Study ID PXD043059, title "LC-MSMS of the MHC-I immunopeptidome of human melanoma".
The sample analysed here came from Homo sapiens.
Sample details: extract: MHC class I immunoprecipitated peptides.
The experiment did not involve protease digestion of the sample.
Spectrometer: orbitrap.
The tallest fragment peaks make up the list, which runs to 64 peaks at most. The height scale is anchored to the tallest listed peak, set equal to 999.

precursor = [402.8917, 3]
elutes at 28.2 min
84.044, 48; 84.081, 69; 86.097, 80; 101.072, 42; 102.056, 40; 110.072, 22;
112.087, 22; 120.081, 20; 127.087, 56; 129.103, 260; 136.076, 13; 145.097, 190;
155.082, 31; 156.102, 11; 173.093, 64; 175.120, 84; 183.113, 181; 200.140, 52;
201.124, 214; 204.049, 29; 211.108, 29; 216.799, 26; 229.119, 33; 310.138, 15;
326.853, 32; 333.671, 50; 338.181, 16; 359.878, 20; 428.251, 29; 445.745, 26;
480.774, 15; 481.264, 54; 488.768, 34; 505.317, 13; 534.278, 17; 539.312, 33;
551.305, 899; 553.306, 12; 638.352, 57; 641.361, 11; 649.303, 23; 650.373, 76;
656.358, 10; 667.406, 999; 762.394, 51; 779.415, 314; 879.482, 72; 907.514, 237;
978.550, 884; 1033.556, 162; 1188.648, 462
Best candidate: EVAKLDGRYR 0.99
Calculated monoisotopic mass: 1205.6517 Da | Explained intensity: 55% | Source protein: Low-density lipoprotein receptor-related protein 2 (LRP2, P98164) | Residues: 4167-4176 | Organism: Homo sapiens | Order not fixed by the main ion series: G7-R8
Assignments:
E-H2O immonium	84.04
K-NH3 immonium	84.08
L/I immonium	86.10
a1	102.06
R-NH3 immonium	112.09
Y immonium	136.08
y1	175.12
internal AK	200.14
a2	201.12
b2-H2O	211.11
b2	229.12
y8³⁺	326.85
y5²⁺	333.67
y2	338.18
y9³⁺	359.88
b4	428.25
y7-NH3²⁺	445.75
y8-H2O²⁺	480.77
y8-NH3²⁺	481.26
y4-NH3	534.28
y9²⁺	539.31
y4	551.31
b6-H2O	638.35
y5-NH3	649.30
b6	656.36
y6-NH3	762.39
y6	779.42
y7	907.51
y8	978.55